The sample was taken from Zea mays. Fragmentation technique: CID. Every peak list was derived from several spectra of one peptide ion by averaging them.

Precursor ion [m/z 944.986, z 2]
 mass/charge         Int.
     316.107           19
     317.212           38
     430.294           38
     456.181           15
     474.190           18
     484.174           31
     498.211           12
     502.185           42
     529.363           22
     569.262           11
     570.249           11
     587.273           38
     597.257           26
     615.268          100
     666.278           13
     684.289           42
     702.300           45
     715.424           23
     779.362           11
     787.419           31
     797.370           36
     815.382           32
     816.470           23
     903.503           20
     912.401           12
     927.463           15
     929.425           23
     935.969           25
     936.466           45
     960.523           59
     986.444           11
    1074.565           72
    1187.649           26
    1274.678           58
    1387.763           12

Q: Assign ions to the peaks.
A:
mz,ion
317.21,y3 +LGK
430.29,y4 +I
529.36,y5 +V
715.42,y7 +GE
816.47,y8 +T
903.50,y9 +S
960.52,y10 +G
1074.57,y11 +N
1187.65,y12 +L
1274.68,y13 +S
1387.76,y14 +L
787.42,y15²⁺ +W
316.11,b3 +EGE
502.19,b4 +W
615.27,b5 +L
702.30,b6 +S
815.38,b7 +L
929.43,b8 +N
986.44,b9 +G
484.17,b4-H2O
597.26,b5-H2O
684.29,b6-H2O
797.37,b7-H2O
912.40,b8-NH3
474.19,a4
587.27,a5
935.97,prec-H2O²⁺
936.47,prec-NH3²⁺

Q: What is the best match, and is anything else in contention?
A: EGEWLSLNGSTGEVILGK, 99%